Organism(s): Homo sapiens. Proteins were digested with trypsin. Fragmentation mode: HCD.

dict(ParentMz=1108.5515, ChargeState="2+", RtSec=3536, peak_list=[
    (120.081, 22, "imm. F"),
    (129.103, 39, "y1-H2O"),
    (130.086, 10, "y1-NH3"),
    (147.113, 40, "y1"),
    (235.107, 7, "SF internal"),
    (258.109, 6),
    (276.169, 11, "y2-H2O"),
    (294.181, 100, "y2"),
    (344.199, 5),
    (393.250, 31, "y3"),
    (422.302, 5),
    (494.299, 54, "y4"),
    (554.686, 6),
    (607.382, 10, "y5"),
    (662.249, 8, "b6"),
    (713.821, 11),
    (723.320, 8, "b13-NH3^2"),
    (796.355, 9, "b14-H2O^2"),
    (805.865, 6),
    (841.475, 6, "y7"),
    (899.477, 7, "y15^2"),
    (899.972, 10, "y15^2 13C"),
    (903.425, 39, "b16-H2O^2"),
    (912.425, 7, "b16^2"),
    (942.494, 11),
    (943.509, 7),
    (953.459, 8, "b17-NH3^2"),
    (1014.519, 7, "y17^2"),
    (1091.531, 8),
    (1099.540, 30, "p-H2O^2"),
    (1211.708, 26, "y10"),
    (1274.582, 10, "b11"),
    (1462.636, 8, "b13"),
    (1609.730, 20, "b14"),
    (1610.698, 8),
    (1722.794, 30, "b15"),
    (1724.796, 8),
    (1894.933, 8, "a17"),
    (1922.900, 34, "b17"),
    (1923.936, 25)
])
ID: GMTENEVEDRLTSFITVFK
Confidence in the match: secure
Modifications: none
Precursor error: +2.4 ppm
Explained intensity: 85%
Protein match: Cullin-2 (CUL2, Q13617)
Location: 405-423
Species: Homo sapiens
Residues whose order the peaks leave open: G1-M2, T3-E4, N5-E6, V7-D9, R10-L11